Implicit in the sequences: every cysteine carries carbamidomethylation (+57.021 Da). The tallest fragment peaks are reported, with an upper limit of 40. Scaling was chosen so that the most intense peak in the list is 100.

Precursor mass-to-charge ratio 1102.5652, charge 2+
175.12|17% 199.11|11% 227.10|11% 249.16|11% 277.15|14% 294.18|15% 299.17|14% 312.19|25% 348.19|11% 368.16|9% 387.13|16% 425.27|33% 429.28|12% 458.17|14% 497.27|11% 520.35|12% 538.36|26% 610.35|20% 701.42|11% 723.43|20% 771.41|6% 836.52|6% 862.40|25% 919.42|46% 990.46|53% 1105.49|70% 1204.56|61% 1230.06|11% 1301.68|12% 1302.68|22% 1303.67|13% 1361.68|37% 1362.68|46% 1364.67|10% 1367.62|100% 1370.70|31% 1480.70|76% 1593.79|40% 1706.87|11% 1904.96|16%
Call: IGQPTLLLYVDAGPETMTQR at M+1, strong, 90%
Modifications: none | Chemical formula: C97H159N25O31S | Calculated monoisotopic mass: 2202.1355 Da | Matched intensity: 71% | Cleavages seen: 11 of 19 | Organism: Homo sapiens | Measured neutral mass: 2203.116 Da (M+1 peak) | Order not fixed by the main ion series: I1-Q3, P4-T5, P14-Q19
Annotation: y1 (175.12), y7 (862.40), y8 (919.42), y9 (990.46), y10 (1105.49), y11 (1204.56), y12 (1367.62), y13 (1480.70), y14 (1593.79), y15 (1706.87), y17 (1904.96), b3 (299.17), b5 (497.27), b6 (610.35), b7 (723.43), b8 (836.52), PT internal (199.11), PE internal (227.10), LY-CO internal (249.16), LY internal (277.15), PTL-H2O internal (294.18), PTL internal (312.19), PTLL internal (425.27), PTLLLY internal (701.42)

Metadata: Sample origin: Homo sapiens. Sample details: material: colon mucosal biopsy (sigmoid colon); clinical group: healthy; treatment: RNAlater; time: 0 min before stabilization; method: label-free nanoLC-MS/MS, Q Exactive Plus, positive HCD. Protease: trypsin. The fragments were produced by HCD.